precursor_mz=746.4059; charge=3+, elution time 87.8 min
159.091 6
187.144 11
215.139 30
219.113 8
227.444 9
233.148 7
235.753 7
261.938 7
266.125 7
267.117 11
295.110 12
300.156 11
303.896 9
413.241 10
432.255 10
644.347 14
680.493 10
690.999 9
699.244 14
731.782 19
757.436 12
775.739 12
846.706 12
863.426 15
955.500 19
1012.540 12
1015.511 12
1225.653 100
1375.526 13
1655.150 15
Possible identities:
1. ITINQQWKPIEELQNVQR, highly likely, 90%
Modified residues: none | Elemental formula: C99H161N29O30 | Monoisotopic mass: 2236.1964 Da | Bonds covered: 6 of 17
Peaks accounted for: 159.09 (W immonium), 187.14 (a2), 215.14 (b2), 644.35 (y5), 757.44 (y6), 955.50 (y15 2+), 1012.54 (b8), 1015.51 (y8), 1225.65 (y10)

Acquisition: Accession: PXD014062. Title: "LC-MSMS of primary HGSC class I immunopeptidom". Taxon: Homo sapiens. Sample details: material: ovarian tumor tissue; clinical group: high-grade serous ovarian carcinoma; extract: MHC class I immunoprecipitated peptides (W6/32). Digestion enzyme: none used. Which instrument? Q Exactive HF.